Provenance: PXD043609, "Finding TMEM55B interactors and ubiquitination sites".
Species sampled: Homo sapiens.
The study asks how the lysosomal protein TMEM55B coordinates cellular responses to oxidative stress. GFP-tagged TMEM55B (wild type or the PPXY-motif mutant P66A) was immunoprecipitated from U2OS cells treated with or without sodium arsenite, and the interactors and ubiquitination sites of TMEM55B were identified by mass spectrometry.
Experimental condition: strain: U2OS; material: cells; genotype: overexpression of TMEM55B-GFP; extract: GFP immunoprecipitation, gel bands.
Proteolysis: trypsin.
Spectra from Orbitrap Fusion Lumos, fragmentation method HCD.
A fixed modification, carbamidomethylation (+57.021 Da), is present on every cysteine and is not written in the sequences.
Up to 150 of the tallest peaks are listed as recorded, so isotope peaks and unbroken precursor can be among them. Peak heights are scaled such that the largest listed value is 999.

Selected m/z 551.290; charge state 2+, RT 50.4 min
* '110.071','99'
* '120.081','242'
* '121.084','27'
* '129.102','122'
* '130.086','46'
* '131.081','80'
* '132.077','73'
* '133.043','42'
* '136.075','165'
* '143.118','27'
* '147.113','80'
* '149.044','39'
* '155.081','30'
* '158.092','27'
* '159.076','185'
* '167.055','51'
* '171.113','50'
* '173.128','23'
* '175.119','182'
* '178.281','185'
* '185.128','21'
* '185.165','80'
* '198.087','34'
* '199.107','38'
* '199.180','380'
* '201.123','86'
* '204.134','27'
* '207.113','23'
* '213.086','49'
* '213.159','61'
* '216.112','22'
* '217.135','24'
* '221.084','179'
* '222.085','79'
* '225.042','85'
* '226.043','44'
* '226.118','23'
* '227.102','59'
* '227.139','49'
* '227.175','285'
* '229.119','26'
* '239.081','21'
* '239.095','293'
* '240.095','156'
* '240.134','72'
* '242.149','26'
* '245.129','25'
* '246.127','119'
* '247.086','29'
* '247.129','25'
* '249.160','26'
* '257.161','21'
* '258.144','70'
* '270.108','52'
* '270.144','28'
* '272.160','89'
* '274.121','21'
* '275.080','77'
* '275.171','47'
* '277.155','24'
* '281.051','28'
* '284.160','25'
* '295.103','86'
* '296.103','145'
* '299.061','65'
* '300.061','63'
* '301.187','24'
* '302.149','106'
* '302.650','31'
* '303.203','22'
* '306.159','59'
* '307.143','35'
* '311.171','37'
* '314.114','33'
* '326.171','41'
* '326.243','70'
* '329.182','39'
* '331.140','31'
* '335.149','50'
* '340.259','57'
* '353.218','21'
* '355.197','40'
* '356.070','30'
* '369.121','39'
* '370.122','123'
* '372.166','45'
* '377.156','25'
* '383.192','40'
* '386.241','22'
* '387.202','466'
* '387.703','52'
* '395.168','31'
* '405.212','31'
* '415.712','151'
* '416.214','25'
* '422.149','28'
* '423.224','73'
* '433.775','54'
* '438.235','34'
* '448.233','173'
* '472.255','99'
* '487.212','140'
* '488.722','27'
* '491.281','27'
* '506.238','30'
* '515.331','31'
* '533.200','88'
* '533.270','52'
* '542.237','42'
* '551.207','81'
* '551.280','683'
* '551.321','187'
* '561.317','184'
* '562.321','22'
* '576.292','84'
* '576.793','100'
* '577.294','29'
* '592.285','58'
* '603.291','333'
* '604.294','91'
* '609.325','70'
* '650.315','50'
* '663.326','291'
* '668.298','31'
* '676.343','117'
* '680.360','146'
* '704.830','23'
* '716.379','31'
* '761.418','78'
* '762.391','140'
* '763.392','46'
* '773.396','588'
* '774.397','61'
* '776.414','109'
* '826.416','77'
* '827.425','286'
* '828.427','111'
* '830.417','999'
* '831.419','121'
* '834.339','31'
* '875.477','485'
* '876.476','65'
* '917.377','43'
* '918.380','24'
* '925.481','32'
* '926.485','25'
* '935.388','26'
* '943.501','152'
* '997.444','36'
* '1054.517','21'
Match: SALGPDIICR (prob. 0.99)
Modifications: only the fixed ones
Molecular formula: C46H80N14O15S
Share of listed intensity explained: 30%
Bonds covered: 8 of 9
Protein: Sterol regulatory element-binding protein 2 (SREBF2, Q12772)
Position in protein: 866-875
Measured neutral mass: 1100.565 Da
Stretches of unproven order: S1-A2
Fragment ions: y(1) 175.12; y(2) 335.15; y(3) 448.23; y(4) 561.32; y(5) 676.34; y(6) 773.40; y(6)^2+ 387.20; y(7) 830.42; y(7)^2+ 415.71; y(8) 943.50; y(8)^2+ 472.26; b(2) 159.08; b(3) 272.16; b(4) 329.18; y(1)-NH3 158.09; b(4)-H2O 311.17; a(2) 131.08; a(4) 301.19; int(ALG) 242.15; int(GPD) 270.11; int(PDI) 326.17; int(LGPD) 383.19; C(cam) immonium 133.04; y(6)^2+ 13C 387.70; y(7)^2+ 13C 416.21; y(4) 13C 562.32; y(6) 13C 774.40; y(7) 13C 831.42